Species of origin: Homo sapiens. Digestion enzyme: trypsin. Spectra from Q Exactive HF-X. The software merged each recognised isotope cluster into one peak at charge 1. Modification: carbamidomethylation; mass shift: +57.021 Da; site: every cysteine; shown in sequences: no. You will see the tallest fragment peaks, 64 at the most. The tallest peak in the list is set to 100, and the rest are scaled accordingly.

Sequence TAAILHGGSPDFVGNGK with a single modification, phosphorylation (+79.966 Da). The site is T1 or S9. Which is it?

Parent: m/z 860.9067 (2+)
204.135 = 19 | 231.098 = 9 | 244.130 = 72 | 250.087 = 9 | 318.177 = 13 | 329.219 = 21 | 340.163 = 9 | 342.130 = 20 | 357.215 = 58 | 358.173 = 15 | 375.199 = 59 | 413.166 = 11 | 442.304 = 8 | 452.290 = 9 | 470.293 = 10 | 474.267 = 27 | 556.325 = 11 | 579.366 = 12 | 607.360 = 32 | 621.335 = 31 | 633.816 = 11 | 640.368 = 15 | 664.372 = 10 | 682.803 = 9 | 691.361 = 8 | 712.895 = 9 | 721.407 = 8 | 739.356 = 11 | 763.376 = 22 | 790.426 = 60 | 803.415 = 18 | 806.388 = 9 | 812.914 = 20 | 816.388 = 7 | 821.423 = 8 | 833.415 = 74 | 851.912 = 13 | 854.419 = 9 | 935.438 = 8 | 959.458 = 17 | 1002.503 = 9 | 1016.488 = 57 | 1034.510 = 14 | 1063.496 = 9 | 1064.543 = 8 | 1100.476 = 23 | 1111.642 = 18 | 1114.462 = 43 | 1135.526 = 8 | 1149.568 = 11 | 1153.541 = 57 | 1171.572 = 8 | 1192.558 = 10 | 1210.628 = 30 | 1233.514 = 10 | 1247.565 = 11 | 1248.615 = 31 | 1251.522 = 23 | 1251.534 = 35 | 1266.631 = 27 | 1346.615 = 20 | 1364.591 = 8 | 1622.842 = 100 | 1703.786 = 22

The modification lies on S9, hence TAAILHGGS[Phospho]PDFVGNGK. The observation of b3 at 244.130, b4 at 357.215 and y11 at 1114.462 is consistent with S9 and inconsistent with T1.

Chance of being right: 0.99
Identified fragments: 204.135: y2, 318.177: y3, 375.199: y4, 474.267: y5, 621.335: y6, 833.415: y8, 1114.462: y11, 1251.522: y12, 1364.591: y13, 682.803: y13²⁺, 739.356: y14²⁺, 244.130: b3, 357.215: b4, 470.293: b5, 607.360: b6, 664.372: b7, 721.407: b8, 1100.476: b11, 1247.565: b12, 1346.615: b13, 358.173: y4-NH3, 816.388: y8-NH3, 959.458: y10-H3PO4, 1016.488: y11-H3PO4, 1153.541: y12-H3PO4, 1233.514: y12-H2O, 1266.631: y13-H3PO4, 633.816: y13-H3PO4²⁺, 452.290: b5-H2O, 790.426: b9-H3PO4, 1002.503: b11-H3PO4, 1149.568: b12-H3PO4, 1248.615: b13-H3PO4, 329.219: a4, 442.304: a5, 579.366: a6, 851.912: prec-H2O²⁺